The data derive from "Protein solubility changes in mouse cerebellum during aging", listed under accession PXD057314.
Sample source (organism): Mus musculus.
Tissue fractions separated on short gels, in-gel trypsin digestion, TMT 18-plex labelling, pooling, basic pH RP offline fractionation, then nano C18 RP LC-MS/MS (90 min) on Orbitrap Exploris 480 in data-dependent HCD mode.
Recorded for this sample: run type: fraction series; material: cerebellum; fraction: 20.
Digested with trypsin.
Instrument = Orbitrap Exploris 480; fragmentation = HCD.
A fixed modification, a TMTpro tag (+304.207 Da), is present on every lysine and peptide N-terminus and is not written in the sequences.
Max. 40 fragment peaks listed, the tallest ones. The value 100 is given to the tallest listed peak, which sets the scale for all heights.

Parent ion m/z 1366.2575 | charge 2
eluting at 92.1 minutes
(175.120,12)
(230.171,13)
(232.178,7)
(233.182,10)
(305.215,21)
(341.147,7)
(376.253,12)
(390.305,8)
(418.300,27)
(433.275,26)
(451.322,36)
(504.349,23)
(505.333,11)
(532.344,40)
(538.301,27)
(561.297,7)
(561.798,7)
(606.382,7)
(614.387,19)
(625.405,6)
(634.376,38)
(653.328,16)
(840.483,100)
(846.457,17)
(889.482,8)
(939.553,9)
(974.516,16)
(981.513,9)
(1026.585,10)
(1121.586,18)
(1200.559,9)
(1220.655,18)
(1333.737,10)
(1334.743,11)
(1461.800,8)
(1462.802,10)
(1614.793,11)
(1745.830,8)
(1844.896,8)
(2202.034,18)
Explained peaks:
mz,ion
305.215,whole tag
341.147,internal-PDQ
390.305,a1
418.300,b1
451.322,y1
505.333,b2
606.382,a3
614.387,y2
634.376,b3
840.483,y4
846.457,b5
939.553,y5
974.516,b6
1026.585,y6
1121.586,b7
1220.655,b8
1333.737,b9
1334.743,b9 13C
1461.800,b10
1462.802,b10 13C
Rank 1: LSEPDQFVLQMLSVPEYK, secure
PTMs: only the fixed ones; Molecular formula: C113[13C]14H201N23[15N]4O36S; Theoretical neutral mass: 2730.4799 Da; Precursor mass error: +7.5 ppm; Protein match: Delphilin (Grid2ip, Q0QWG9); Location: 952-969; Residues the ladder does not order: P4-D5, M11-L12, P15-E16